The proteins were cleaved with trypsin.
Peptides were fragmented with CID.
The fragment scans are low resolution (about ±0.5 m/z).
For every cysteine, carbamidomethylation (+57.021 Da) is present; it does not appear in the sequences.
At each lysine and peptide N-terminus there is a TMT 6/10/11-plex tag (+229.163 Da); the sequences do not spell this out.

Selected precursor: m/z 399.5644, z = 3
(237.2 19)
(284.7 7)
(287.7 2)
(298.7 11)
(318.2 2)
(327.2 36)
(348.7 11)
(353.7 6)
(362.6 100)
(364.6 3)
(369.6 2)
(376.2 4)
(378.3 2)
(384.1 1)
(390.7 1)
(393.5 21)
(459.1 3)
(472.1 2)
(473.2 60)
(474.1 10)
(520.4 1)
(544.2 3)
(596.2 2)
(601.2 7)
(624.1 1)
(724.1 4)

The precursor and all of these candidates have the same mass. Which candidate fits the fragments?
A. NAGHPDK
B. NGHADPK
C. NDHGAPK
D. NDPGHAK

NDHGAPK, listed as C.

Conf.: very strong
Peak labels: y2^2 = 237.2, b3^2 = 298.7, b4^2 = 327.2, b5-18^2 = 353.7, b5^2 = 362.6, y5^2 = 369.6, y1 = 376.2, prec-18^3 = 393.5, b2 = 459.1, y2 = 473.2, y2 iso1 = 474.1, y3 = 544.2, b3 = 596.2, y4 = 601.2, b5 = 724.1